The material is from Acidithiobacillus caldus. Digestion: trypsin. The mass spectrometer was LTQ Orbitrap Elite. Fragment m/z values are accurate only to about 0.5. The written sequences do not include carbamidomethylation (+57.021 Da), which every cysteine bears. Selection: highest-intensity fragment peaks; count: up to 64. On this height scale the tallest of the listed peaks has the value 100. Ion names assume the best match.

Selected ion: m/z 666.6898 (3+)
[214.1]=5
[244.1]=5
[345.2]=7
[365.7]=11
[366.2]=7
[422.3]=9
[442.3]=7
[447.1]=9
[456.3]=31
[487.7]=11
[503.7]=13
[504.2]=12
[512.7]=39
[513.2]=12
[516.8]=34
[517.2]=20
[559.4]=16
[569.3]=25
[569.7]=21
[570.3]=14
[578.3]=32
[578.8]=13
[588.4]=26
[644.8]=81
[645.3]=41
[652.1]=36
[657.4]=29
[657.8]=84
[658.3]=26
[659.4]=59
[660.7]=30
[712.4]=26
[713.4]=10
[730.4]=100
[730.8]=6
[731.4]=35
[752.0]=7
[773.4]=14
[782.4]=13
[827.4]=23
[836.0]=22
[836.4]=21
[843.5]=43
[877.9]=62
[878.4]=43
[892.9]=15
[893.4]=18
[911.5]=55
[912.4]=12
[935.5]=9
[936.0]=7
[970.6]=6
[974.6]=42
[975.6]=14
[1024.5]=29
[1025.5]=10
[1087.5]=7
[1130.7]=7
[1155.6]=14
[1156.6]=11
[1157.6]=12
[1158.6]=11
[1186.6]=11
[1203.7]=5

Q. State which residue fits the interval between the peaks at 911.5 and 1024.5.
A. The spacing of 113.0 matches leucine or isoleucine (L/I), whose residue mass is 113.1.

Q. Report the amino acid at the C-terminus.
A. The residue is lysine (K).

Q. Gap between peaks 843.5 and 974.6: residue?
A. Observed 131.1, residue mass 131.0, matched to methionine (M).

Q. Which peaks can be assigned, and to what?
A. 244.1 y2, 345.2 y3, 588.4 y5, 659.4 y6, 730.4 y7, 365.7 y7^2, 843.5 y8, 422.3 y8^2, 974.6 y9, 487.7 y9^2, 1087.5 y10, 752.0 y14^2, 836.0 y16^2, 892.9 y17^2, 214.1 b2, 782.4 b8, 911.5 b9, 456.3 b9^2, 1024.5 b10, 512.7 b10^2, 1155.6 b11, 578.3 b11^2, 877.9 b17^2, 712.4 y7-18, 503.7 b10-18^2, 569.3 a6 or b11-18^2, 660.7 parent-18^3, 912.4 b9 iso1, 975.6 y9 iso1, 1025.5 b10 iso1, 1156.6 b11 iso1

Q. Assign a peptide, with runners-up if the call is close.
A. GRNPATGQEIMIAASRTPK
ID confidence: 99%
Other contenders: none found

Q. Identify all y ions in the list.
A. y2, y3, y5, y6, y7, y8, y9, y10, y14, y16 and y17.

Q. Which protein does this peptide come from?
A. DNA-binding protein HU (BAE27_06535, A0A1E7YVE8), residues 60 to 78.

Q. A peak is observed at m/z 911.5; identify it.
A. The signal at m/z 911.5 corresponds to b9, namely the first 9 residues (GRNPATGQE), charge 1+.

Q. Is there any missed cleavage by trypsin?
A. The enzyme failed to cut after R2 and R16, giving a count of 2.